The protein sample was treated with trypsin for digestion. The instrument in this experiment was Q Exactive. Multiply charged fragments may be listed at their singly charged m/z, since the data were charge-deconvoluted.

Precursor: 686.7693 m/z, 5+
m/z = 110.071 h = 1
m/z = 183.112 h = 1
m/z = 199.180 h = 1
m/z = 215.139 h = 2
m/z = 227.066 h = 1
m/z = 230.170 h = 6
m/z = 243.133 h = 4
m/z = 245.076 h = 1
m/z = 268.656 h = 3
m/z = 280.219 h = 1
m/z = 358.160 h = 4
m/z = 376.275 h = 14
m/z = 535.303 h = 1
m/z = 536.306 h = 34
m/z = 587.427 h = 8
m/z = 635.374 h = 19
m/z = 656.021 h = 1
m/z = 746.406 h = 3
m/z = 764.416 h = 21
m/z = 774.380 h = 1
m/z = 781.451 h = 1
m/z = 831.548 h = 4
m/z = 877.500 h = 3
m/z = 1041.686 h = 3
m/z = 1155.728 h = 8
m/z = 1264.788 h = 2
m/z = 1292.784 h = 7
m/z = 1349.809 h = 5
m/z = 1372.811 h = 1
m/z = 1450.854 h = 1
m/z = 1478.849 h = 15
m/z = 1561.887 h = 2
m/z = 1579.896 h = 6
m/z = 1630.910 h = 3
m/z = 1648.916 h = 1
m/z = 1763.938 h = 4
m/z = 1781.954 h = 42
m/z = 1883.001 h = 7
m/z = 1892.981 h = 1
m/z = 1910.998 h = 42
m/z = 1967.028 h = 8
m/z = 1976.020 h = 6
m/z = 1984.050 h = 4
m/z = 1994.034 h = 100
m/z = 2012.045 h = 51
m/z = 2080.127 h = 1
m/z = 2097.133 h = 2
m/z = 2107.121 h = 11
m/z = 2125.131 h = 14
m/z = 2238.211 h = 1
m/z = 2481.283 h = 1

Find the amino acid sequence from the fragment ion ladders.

Since the precursor at m/z 686.7693 has charge 5+, its neutral mass is 3428.810 Da.

With water plus a proton (19.018) as the starting point, the y ladder from the C-terminus reads:
y1 376.275: +357.257 = K(+229.16)
y2 536.306: +160.031 = C(+57.02)
y3 635.374: +99.068 = V
y4 764.416: +129.042 = E
y5 877.500: +113.084 = L/I
Step from the final y ion to the whole peptide (MH+): 2552.32 = residues not identified by this step

b ions in order from the N-terminus, measured from a proton (1.007):
b1 587.427: +586.420 = K(+229.16) with the terminal +229.16
b3 831.548: +244.121 = a gap (could be F + P, or L/I + M, in either order)
b5 1041.686: +210.138 = a gap (could be L/I + P, in either order)
b6 1155.728: +114.042 = N
b7 1292.784: +137.056 = H
b8 1349.809: +57.025 = G
b9 1478.849: +129.040 = E
b10 1579.896: +101.047 = T
b12 1781.954: +202.058 = a gap (could be A + M, or D + S, in either order)
b13 1910.998: +129.044 = E
b14 2012.045: +101.047 = T
b15 2125.131: +113.086 = L/I
b16 2238.211: +113.080 = L/I

Given the precursor mass, the b ion at 2238.211 and the y ion at 877.500 break bonds that are 315.11 apart: a gap (could be E + W, in either order)

So far the sequence reads (tmt)-K(tmt)[gap 244.121][gap 210.138]NHGET[gap 202.058]ETLL[gap 315.11]LEVC(cam)K(tmt), with masses in place of the unread parts. Each L may be isoleucine.

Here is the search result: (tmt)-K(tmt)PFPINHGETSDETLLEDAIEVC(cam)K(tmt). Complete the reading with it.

PF weighs 244.121, for the gap of 244.121.
PI weighs 210.137, for the gap of 210.138.
SD weighs 202.059, for the gap of 202.058.
EDA weighs 315.107, for the gap of 315.11.
Whole peptide: calculated 3428.811 Da, measured 3428.810.

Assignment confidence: confident
What each peak is:
imm H 110.071
int(TL) 215.139
int(DE-18) 227.066
whole tag 230.170
int(LE) 243.133
int(DE) 245.076
y2^2+ 268.656
int(LED) 358.160
y1 376.275
y2 536.306
b1 587.427
y3 635.374
y4-18 746.406
y4 764.416
b10-18^2+ 781.451
b3 831.548
y5 877.500
b5 1041.686
b6 1155.728
a7 1264.788
b7 1292.784
b8 1349.809
a9 1450.854
b9 1478.849
b10-18 1561.887
b10 1579.896
b11-18 1648.916
b12-18 1763.938
b12 1781.954
a13 1883.001
b13-18 1892.981
b13 1910.998
a14 1984.050
b14-18 1994.034
b14 2012.045
a15 2097.133
b15-18 2107.121
b15 2125.131
b16 2238.211